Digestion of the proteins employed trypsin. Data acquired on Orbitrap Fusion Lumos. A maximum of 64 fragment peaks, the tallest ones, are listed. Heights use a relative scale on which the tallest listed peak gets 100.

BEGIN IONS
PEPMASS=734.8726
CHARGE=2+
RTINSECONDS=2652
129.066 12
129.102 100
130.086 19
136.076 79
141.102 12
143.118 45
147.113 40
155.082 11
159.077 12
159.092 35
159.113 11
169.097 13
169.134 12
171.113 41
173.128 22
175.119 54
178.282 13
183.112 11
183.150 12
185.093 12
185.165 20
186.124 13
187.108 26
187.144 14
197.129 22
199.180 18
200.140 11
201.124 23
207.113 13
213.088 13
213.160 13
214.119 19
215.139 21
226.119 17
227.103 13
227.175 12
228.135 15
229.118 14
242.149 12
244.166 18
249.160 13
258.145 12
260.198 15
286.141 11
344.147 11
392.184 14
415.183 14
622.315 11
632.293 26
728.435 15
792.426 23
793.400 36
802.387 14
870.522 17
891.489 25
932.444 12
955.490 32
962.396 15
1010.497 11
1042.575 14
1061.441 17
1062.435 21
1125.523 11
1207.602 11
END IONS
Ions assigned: 147.113 [y_1] | 792.426 [y_7] | 955.490 [y_8] | 171.113 [b_2] | 415.183 [b_4] | 129.102 [y_1-H2O] | 130.086 [y_1-NH3] | 891.489 [y_8-CH4SO] | 143.118 [a_2] | 344.147 [VED internal] | 136.076 [immonium Y]
Peptide call: AVEDVYGLM(ox)QLSK, 0.98
Formula: C64H105N15O22S
Precursor error: +1.8 ppm
Explained intensity: 33%
Backbone bonds with an ion: 5 of 12
Precursor neutral mass: 1467.731 Da